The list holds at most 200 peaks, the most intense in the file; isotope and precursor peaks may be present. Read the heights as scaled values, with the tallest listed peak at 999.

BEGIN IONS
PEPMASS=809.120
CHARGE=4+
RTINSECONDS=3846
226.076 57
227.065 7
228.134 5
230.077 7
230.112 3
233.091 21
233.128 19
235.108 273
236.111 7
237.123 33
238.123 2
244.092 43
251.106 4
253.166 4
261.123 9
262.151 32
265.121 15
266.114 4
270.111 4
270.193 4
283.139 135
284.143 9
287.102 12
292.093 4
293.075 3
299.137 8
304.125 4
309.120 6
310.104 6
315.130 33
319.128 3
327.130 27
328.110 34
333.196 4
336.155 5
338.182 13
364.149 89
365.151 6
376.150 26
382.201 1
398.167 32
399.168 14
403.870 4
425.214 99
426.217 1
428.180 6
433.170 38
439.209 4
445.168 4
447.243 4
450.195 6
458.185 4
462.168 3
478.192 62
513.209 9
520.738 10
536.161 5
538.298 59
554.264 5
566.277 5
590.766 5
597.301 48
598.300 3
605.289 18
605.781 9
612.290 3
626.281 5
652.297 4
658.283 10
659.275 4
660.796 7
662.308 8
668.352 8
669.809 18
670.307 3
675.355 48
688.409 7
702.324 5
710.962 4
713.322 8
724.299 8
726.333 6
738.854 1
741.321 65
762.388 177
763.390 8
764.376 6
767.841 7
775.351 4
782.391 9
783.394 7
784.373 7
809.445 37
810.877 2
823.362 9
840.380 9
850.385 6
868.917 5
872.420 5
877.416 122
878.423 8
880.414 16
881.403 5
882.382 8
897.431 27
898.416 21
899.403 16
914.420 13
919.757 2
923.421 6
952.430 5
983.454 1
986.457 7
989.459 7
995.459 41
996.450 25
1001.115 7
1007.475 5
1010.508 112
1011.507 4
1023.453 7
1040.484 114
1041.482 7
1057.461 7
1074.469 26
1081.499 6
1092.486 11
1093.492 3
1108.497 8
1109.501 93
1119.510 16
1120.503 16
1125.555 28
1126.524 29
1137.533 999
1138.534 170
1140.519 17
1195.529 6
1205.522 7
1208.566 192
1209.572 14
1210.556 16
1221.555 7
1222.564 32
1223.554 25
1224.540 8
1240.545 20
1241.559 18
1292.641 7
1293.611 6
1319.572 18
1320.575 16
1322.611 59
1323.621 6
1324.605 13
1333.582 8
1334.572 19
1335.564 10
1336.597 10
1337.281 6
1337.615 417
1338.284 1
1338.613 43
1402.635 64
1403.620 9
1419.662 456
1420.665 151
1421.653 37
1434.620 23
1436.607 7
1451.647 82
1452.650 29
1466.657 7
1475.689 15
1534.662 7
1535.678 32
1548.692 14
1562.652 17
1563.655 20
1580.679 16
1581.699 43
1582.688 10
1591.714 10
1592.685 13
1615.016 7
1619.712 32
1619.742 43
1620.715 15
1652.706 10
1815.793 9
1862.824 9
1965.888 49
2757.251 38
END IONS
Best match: YAENPDDLRPWDNLDPNAPYDSHIYSR, 0.99
Modified residues: none
Calculated monoisotopic mass: 3232.4486 Da
Explained intensity: 61%
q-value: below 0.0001
Organism: Sordaria macrospora
Measured neutral mass: 3232.451 Da
Residues whose order the peaks leave open: Y1-A2, P5-W11, D12-L14, S26-R27
Peak assignments: 1137.533 y9+, 1419.662 y12+, 235.108 b2+, 1208.566 y10+, 762.388 y6+, 1138.534 y9+ 13C, 1420.665 y12+ 13C, 283.139 internal PNA, 877.416 y7+, 1040.484 y8+, 425.214 y3+, 364.149 b3+, 741.321 internal PWDNLD, 1402.635 y12-NH3+, 478.192 b4+, 538.298 y4+, 1322.611 y11+, 597.301 internal PDDLR, 675.355 y5+, 244.092 internal EN, 315.130 internal AEN, 262.151 y2+, 398.167 internal DPNA, 327.130 internal NPD, 376.150 internal PYD, 233.128 internal PY-CO, 1119.510 y9-H2O+, 1209.572 y10+ 13C, 399.168 internal PWD, 338.182 y5++, 520.738 y8++, 658.283 internal PNAPYD, 261.123 internal PY, 513.209 internal PWDN, 284.143 internal PNA 13C, 713.322 internal PYDSHI, 763.390 y6+ 13C, 878.423 y7+ 13C, 236.111 b2+ 13C, 230.077 internal DN, 1023.453 y8-NH3+, 1041.482 y8+ 13C, 1057.461 b9-NH3+, 1323.621 y11+ 13C, 450.195 a4+, 365.151 b3+ 13C, 850.385 b14++, 336.155 a3+, 228.134 internal NL, 626.281 y16+++, 458.185 internal DNLD, 270.193 internal LR, 439.209 y7++, 598.300 internal PDDLR 13C, 426.217 y3+ 13C

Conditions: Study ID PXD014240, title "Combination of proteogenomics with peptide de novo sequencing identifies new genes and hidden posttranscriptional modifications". This sample is of Sordaria macrospora origin. The sample: strain: R19027 (wild type); genotype: wild type; genome: PRJNA391581; material: mycelium; time: 7 days; medium: BMM liquid medium; method: trypsin digestion, pH 8. Digestion: trypsin.